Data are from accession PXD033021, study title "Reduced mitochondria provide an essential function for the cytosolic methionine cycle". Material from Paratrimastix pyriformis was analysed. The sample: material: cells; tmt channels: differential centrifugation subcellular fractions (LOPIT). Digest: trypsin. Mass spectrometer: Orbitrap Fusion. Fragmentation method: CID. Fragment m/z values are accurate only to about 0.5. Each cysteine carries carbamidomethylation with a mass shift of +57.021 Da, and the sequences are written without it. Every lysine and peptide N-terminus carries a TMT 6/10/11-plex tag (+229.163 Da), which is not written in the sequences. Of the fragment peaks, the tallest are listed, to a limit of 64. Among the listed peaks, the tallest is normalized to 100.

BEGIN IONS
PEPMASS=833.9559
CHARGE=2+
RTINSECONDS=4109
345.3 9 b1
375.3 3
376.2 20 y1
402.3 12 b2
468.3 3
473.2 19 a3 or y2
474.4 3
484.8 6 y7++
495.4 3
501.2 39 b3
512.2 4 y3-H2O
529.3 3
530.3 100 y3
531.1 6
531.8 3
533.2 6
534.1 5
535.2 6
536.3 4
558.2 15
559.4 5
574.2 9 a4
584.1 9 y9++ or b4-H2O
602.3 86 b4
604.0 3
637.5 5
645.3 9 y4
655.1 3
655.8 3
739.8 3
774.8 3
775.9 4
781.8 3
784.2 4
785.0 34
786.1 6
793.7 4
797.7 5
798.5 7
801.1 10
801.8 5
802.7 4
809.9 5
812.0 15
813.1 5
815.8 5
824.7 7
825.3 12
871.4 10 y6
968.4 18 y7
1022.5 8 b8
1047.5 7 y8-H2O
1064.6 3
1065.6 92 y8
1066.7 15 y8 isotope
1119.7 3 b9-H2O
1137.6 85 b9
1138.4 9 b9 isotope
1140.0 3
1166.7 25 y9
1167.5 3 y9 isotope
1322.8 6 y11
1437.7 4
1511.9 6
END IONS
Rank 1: DGVTPPPEDGPK
Assignment confidence: 0.99
Also possible: -
Modified residues: only the fixed ones; Formula: C68[13C]8H121N15[15N]2O24; Theoretical neutral mass: 1665.8979 Da; Precursor error: -0.4 ppm; Explained intensity: 72%; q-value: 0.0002; Protein match: Uncharacterized protein (PAPYR_1529, A0ABQ8UYL8); Residues: 97-108; Taxon: Paratrimastix pyriformis